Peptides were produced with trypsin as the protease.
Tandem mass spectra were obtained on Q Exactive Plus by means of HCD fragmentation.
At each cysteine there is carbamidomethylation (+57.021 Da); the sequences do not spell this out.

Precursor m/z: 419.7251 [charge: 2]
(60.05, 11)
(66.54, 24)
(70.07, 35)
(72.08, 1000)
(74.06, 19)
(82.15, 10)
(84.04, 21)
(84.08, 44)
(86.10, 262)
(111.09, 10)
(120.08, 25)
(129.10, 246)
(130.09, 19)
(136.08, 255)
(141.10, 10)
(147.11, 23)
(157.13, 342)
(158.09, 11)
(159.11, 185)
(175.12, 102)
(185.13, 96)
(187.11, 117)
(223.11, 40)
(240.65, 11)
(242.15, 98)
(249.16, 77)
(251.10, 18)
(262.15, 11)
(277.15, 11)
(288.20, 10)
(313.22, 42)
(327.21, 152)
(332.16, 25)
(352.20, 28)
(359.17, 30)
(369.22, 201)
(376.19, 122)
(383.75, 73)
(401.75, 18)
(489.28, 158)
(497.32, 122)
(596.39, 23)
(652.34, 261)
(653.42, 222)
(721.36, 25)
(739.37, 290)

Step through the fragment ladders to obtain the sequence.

The precursor at m/z 419.7251, charge 2+, has a neutral mass of 837.436 Da.

y series (read from the C-terminus; start 19.018, water plus a proton):
y1 175.12: +156.10 = R
y2 262.15: +87.03 = S
y3 376.19: +114.04 = N
y4 489.28: +113.09 = L/I
y5 652.34: +163.06 = Y
y6 739.37: +87.03 = S
From the end of the y ladder to the whole peptide (MH+): 99.07 = V

The assignment is VSYINSR, and calculation gives its mass as 837.434 Da. The ladders do not distinguish L from I.

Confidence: confident
Fragment matches:
ion	m/z
y1	175.12
y2	262.15
y3	376.19
y4	489.28
y5	652.34
y6	739.37
b2	187.11
y1-NH3	158.09
y3-NH3	359.17
y6-H2O	721.36
b3-H2O	332.16
a2	159.11
int. SY-CO	223.11
int. YI-CO	249.16
int. SY	251.10
int. YI	277.15
S immonium	60.05
V immonium	72.08
L/I immonium	86.10
Y immonium	136.08
Likely co-fragmented peptide: AIGVKPPR, 2+, precursor 419.27. Ions: b2 185.13, b3 242.15, y3 369.22, y4 497.32, y5 596.39